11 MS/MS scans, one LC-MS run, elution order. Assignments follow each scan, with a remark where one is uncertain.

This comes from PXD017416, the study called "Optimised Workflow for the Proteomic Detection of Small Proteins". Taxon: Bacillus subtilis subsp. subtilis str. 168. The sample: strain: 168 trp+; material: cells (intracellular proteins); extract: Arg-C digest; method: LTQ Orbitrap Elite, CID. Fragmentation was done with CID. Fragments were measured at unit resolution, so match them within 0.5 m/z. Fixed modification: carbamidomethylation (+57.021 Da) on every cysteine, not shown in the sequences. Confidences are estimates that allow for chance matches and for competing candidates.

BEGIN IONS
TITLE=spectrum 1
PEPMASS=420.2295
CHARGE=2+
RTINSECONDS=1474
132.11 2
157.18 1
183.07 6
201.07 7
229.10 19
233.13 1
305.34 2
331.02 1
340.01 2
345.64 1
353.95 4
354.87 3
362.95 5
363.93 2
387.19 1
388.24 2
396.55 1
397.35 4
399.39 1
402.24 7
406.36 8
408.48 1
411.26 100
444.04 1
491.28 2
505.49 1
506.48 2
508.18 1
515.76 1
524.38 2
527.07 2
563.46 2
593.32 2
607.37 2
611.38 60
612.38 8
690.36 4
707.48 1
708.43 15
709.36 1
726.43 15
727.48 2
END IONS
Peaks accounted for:
  411.26 p-H2O²⁺
  611.38 y5
  229.10 b2
  726.43 y6
  708.43 b6
  612.38 y5 isotope
  201.07 a2
  690.36 b6-H2O
  727.48 y6 isotope
  132.11 y1
  524.38 y4
Candidate sequences:
- LDSKYTL [0.99]

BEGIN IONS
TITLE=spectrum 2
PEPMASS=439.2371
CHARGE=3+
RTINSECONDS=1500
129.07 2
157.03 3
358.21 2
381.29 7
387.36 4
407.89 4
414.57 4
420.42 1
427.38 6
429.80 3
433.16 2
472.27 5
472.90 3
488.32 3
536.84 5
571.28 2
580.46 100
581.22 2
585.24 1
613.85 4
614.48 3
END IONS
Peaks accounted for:
  580.46 y10²⁺
  472.27 y8²⁺
  536.84 y9²⁺
  407.89 y7²⁺
  488.32 y4
Candidate sequences:
- GVSEEVAREALR [0.99]

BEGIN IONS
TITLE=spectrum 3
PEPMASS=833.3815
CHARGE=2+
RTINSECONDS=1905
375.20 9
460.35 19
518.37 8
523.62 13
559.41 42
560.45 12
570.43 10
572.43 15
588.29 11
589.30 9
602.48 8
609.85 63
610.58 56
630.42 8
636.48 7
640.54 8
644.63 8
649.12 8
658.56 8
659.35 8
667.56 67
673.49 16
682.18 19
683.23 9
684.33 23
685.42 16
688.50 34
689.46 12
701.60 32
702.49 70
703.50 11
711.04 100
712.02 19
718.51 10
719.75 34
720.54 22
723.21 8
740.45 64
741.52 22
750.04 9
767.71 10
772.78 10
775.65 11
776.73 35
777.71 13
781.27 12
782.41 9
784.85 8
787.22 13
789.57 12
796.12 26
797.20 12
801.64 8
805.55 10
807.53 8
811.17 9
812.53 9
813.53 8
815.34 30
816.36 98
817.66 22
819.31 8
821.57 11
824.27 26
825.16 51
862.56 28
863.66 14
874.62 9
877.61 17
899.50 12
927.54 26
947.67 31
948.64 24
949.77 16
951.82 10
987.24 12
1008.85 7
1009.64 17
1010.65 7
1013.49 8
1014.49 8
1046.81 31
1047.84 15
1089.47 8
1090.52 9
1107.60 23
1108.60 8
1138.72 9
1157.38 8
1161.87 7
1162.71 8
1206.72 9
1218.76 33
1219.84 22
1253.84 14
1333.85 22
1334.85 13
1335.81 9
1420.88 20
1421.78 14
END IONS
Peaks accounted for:
  711.04 y13²⁺
  667.56 y12²⁺
  609.85 y11²⁺
  559.41 y5
  776.73 y14²⁺
  688.50 y6
  1218.76 y11
  1046.81 y9
  947.67 y8
  948.64 y8 isotope
  1107.60 b10
  1333.85 y12
  1219.84 y11 isotope
  1420.88 y13
  460.35 y4
  1047.84 y9 isotope
  1421.78 y13 isotope
  1334.85 y12 isotope
  560.45 y5 isotope
  689.46 y6 isotope
  1206.72 b11
  1090.52 b10-NH3
  1089.47 b10-H2O
  1108.60 b10 isotope
  658.56 y12-H2O²⁺
  1161.87 y10
Candidate sequences:
- NMSN(deam)GDVMKEVRVEG [0.95]

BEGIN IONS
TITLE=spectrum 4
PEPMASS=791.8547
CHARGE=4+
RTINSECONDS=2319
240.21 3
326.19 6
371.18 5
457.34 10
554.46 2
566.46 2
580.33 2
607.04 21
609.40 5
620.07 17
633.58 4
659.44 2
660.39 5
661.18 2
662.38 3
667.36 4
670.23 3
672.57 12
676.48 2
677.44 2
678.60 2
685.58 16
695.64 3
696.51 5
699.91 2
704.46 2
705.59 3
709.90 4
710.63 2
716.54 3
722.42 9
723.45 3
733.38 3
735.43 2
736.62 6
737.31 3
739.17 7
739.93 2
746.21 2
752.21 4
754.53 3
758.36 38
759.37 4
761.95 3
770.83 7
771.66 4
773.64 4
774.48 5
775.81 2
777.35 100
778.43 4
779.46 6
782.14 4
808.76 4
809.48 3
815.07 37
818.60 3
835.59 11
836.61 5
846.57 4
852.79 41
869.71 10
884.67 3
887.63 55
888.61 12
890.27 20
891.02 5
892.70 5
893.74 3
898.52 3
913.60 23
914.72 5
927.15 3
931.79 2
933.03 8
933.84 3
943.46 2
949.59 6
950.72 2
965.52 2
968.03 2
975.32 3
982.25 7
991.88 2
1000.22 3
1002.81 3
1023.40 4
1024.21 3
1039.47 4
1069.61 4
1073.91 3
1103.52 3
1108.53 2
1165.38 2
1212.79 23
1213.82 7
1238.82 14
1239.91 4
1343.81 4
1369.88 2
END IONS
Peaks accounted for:
  777.35 y14²⁺ or y22³⁺
  852.79 y24³⁺
  758.36 y21³⁺
  815.07 y23³⁺
  1212.79 y23-H2O²⁺
  890.27 y25³⁺ or b25³⁺
  1238.82 a12
  835.59 b7
  869.71 y16²⁺
  722.42 b6
  933.03 y26³⁺
  836.61 b7 isotope
  609.40 b5
  892.70 b8
  1000.22 y18²⁺
  723.45 b6 isotope
Candidate sequences:
- GYFQLILGGSETCPSCQGTGKDSHSFSSR via the M+1 peak [0.75]
- GYFQLILGGSETCPSCQ(deam)GTGKDSHSFSSR [0.20]

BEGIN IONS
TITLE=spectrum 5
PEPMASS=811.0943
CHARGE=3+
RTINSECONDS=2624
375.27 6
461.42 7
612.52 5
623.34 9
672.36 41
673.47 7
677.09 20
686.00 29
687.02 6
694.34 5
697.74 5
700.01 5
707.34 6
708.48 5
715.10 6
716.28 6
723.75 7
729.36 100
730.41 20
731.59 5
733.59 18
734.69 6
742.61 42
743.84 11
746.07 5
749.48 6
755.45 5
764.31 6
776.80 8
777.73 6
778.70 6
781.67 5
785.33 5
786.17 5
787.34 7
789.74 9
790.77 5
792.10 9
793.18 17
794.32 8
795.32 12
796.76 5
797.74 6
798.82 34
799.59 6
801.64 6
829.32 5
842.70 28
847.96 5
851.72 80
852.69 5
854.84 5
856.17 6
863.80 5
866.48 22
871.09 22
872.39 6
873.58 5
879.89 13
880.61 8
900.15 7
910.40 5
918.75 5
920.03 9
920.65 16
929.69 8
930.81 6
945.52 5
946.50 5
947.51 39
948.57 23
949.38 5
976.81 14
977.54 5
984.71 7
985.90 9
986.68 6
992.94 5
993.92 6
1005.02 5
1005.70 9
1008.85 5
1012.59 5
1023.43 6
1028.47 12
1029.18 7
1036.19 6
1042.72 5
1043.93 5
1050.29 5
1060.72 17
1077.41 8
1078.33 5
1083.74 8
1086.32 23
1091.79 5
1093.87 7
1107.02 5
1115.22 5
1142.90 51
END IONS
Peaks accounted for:
  729.36 y7
  851.72 b16²⁺
  1142.90 b22²⁺
  742.61 b14²⁺
  672.36 y6
  947.51 y9
  686.00 b13²⁺
  842.70 b16-H2O²⁺
  948.57 y9 isotope
  1086.32 b21²⁺
  871.09 b17-H2O²⁺
  677.09 b13-H2O²⁺
  730.41 y7 isotope
  733.59 b14-H2O²⁺
  1060.72 y10
  879.89 b17²⁺
  1028.47 b20²⁺
  985.90 y19²⁺
  1083.74 b10
  673.47 y6 isotope
  461.42 b4
  375.27 y3
Candidate sequences:
- YILAPKGIQVGTEIMSGPEADIK via the M+1 peak [0.98]

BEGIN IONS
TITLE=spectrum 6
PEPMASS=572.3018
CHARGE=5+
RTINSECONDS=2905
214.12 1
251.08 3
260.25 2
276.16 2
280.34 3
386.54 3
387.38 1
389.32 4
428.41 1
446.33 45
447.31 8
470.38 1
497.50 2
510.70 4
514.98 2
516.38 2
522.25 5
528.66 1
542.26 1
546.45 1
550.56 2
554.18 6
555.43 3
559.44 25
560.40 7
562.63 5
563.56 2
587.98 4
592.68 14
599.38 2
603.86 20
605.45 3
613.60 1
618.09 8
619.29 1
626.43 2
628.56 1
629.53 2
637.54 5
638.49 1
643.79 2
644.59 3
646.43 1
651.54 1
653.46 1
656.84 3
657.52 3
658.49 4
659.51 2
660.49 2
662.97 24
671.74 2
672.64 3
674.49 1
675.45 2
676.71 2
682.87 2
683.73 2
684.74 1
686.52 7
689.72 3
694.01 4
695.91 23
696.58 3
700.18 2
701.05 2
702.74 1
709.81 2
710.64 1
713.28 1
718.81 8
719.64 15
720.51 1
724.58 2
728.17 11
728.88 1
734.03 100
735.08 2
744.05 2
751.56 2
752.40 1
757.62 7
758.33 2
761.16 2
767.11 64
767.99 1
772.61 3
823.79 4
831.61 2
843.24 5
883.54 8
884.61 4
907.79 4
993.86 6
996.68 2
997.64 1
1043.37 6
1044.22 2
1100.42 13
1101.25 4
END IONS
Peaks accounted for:
  734.03 b20³⁺
  767.11 b21³⁺
  446.33 y4
  559.44 y5
  662.97 y13-H2O²⁺ or b18³⁺
  447.31 y4 isotope
  560.40 y5 isotope
  389.32 y3
  658.49 y6
  772.61 y7
  659.51 y6 isotope
Candidate sequences:
- MN(deam)QKHSSDFVVIKAVEDGVNVIGLTR [0.60]
- MNQKHSSDFVVIKAVEDGVNVIGLTR via the M+1 peak [0.15]
- MNQ(deam)KHSSDFVVIKAVEDGVNVIGLTR [0.15]

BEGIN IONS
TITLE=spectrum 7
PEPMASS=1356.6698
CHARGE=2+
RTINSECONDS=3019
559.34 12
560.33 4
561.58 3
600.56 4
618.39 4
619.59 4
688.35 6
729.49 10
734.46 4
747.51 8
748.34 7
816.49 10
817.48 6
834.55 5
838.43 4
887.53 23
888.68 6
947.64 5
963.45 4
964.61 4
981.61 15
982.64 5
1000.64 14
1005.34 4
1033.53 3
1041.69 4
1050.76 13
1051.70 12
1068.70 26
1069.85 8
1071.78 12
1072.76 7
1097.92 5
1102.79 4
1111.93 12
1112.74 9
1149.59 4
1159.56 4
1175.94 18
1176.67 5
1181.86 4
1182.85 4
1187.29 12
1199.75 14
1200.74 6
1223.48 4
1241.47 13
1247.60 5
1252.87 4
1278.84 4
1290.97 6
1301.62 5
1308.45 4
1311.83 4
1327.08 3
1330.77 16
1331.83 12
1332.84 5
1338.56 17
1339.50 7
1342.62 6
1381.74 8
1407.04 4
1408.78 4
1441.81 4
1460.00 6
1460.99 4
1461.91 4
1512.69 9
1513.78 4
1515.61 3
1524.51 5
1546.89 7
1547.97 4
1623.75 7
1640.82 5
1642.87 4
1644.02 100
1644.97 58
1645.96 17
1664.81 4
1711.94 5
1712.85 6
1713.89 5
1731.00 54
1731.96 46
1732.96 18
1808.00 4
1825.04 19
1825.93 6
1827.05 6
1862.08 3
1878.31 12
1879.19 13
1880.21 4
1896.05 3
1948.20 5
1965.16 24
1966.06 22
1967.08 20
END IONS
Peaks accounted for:
  1644.02 y15
  1644.97 y15 isotope
  1731.00 y16
  1731.96 y16 isotope
  1068.70 b9
  1965.16 y18
  887.53 y8
  1966.06 y18 isotope
  1825.04 b16
  1175.94 y21²⁺
  1330.77 y12
  981.61 b8
  1199.75 y11
  1000.64 y9
  1050.76 b9-H2O
  1241.47 y22²⁺
  1111.93 y20²⁺
  1071.78 y10
  1331.83 y12 isotope
  559.34 y5
  729.49 b6-H2O
  816.49 b7-H2O or y7
  1512.69 b13
  1381.74 b12
  747.51 b6
  1069.85 b9 isotope
  1072.76 y10 isotope
  1546.89 y14
  1200.74 y11 isotope
  1825.93 b16 isotope
  888.68 y8 isotope
  1460.00 y13
  1640.82 b14
  1711.94 b15
  834.55 b7
  1252.87 b11
  618.39 b5
  1513.78 b13 isotope
  1547.97 y14 isotope
  1460.99 y13 isotope
  560.33 y5 isotope
  1808.00 b16-NH3
  1182.85 y11-NH3
  1441.81 y13-H2O
  600.56 b5-H2O
  1181.86 y11-H2O
  1896.05 b17
Candidate sequences:
- MVMKKESFSPSEMQAIAQELASLR via the M+1 peak [0.98]

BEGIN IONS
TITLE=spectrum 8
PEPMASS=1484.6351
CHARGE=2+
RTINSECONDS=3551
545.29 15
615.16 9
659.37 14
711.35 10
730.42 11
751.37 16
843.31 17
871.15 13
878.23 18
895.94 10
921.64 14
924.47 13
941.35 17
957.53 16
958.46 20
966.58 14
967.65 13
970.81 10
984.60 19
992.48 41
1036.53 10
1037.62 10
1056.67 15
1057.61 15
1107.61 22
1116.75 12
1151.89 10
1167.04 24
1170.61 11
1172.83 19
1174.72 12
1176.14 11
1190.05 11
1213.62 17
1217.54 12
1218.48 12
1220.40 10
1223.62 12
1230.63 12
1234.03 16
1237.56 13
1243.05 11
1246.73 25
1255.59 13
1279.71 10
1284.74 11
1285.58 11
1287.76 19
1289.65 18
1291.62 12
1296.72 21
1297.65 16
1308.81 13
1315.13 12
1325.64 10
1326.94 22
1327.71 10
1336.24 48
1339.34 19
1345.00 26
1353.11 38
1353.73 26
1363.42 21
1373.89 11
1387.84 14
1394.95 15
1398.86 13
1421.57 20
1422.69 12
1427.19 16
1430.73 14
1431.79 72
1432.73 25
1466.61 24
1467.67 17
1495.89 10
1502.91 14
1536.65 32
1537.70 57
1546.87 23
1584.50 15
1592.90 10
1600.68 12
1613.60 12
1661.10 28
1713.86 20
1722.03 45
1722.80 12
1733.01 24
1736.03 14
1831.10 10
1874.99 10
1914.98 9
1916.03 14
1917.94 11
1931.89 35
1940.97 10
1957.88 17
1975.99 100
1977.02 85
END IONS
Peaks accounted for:
  1975.99 y18
  1977.02 y18 isotope
  1431.79 y13
  1722.03 b16
  992.48 b9
  1353.11 b25²⁺
  1931.89 b18
  1536.65 b14
  1246.73 y11
  1432.73 y13 isotope
  1546.87 y14
  1363.42 y25²⁺
  1421.57 b13
  1713.86 y16-H2O
  1289.65 b12-H2O
  1427.19 y26²⁺
  921.64 y8
  1422.69 b13 isotope
  1218.48 b11-H2O
  1279.71 a12
  1036.53 y9
  1914.98 b18-NH3
Candidate sequences:
- NQGNSFNDDPFANDGKPIDISDDDLPF via the M+1 peak [0.80]

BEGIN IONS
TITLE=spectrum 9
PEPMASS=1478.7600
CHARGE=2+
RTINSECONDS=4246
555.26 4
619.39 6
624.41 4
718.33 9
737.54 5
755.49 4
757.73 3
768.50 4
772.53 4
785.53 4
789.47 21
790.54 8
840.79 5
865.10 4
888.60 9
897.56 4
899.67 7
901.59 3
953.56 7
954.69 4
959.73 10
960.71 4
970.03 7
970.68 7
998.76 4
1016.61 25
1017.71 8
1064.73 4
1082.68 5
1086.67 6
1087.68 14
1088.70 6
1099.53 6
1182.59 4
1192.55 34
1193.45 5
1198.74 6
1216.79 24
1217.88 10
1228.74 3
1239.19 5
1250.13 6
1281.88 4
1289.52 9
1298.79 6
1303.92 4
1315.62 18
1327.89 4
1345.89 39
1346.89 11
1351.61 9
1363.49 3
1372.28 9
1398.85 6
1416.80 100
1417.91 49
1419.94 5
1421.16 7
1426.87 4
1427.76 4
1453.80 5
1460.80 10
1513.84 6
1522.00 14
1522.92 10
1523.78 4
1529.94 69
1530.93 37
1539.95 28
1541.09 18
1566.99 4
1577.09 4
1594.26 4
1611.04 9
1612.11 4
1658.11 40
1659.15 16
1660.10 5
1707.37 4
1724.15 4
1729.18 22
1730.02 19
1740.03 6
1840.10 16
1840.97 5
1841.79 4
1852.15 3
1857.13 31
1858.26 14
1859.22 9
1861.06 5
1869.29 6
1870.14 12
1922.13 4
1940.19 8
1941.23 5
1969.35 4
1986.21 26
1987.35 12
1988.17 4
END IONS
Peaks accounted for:
  1416.80 y14
  1529.94 y15
  1417.91 y14 isotope
  1658.11 y16
  1345.89 y13
  1530.93 y15 isotope
  1192.55 y23²⁺
  1016.61 y10
  1216.79 y12
  1729.18 y17
  789.47 y7
  1730.02 y17 isotope
  1840.10 y18-H2O
  1659.15 y16 isotope
  1087.68 y11
  1870.14 b18
  1346.89 y13 isotope
  959.73 y9
  1217.88 y12 isotope
  718.33 y6
  888.60 y8
  1372.28 y26²⁺
  1017.71 y10 isotope
  790.54 y7 isotope
  953.56 b10-NH3
  970.68 b10
  899.67 b9
  1088.70 y11 isotope
  1198.74 y12-H2O
  619.39 y5
  1398.85 y14-H2O
  1082.68 b11-NH3
  1840.97 y18-H2O isotope
  954.69 b10-NH3 isotope
  785.53 b8
  1327.89 y13-H2O
  1969.35 y19-H2O
  998.76 y10-H2O
  960.71 y9 isotope
  772.53 y7-NH3
  1281.88 b13-H2O
  1724.15 b17-NH3
  1228.74 b12
  757.73 a8
  1852.15 b18-H2O
Candidate sequences:
- GGVIMDVINAEQ(deam)AKIAEEAGAVAVMALER [0.60]
- GGVIMDVINAEQAKIAEEAGAVAVMALER via the M+1 peak [0.25]

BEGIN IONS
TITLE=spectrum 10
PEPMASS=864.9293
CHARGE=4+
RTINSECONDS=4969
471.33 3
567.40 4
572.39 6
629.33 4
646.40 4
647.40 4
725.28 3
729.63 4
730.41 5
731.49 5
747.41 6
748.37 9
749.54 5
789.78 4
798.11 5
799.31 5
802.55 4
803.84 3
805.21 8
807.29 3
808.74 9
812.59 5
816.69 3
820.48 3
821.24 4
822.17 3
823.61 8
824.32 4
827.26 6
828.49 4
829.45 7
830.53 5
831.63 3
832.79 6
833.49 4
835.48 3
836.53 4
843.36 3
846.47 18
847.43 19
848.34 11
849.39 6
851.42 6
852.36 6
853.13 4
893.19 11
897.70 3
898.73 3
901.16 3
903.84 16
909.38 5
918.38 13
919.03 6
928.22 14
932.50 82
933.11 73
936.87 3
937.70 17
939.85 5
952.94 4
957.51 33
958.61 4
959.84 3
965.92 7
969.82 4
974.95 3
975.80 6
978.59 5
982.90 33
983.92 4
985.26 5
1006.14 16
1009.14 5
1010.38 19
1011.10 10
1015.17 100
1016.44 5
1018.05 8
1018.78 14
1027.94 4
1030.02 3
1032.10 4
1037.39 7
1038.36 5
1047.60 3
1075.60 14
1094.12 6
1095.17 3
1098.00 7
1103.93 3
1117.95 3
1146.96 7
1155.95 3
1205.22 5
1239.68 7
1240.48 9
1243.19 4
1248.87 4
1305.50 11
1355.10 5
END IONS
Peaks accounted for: none
Candidate sequences: none found

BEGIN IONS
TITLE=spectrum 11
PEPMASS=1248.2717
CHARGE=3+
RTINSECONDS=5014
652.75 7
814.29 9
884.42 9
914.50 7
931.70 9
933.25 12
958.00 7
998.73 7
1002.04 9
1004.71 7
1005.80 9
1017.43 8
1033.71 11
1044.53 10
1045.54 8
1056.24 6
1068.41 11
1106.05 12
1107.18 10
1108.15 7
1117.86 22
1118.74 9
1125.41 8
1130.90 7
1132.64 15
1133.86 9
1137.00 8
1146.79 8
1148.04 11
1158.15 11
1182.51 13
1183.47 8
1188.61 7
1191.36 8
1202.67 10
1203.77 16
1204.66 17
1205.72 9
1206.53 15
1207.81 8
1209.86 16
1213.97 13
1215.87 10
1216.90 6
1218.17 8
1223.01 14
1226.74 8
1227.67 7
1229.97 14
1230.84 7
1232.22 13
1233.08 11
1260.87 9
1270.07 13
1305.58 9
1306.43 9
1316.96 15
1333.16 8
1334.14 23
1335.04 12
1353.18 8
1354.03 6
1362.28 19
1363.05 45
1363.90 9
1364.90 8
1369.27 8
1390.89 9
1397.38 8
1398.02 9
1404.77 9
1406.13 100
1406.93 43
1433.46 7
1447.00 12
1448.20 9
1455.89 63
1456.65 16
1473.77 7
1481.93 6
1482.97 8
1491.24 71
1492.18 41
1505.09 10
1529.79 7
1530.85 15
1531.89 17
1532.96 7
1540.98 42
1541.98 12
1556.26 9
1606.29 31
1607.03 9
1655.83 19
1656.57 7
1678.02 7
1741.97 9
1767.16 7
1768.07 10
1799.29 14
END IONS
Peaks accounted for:
  1406.13 y27²⁺
  1491.24 y29²⁺
  1455.89 y28²⁺
  1363.05 y26²⁺
  1540.98 y30²⁺
  1606.29 y31²⁺
  1334.14 y25²⁺
  1655.83 b32²⁺
  1204.66 y12
  1531.89 y15
  1209.86 y35³⁺
  1132.64 b12
  1270.07 b24²⁺
  1232.22 y23²⁺
  1106.05 b21²⁺
  1768.07 y17
  1305.58 b25²⁺ or y24²⁺
  1205.72 y12 isotope
  1260.87 b24-H2O²⁺
  1004.71 y10
  1532.96 y15 isotope
  914.50 b9-NH3
Candidate sequences:
- DGQTEMVAVSGGFVEVRPDHVTILAQ(deam)AAETAEGIDK via the M+1 peak [0.90]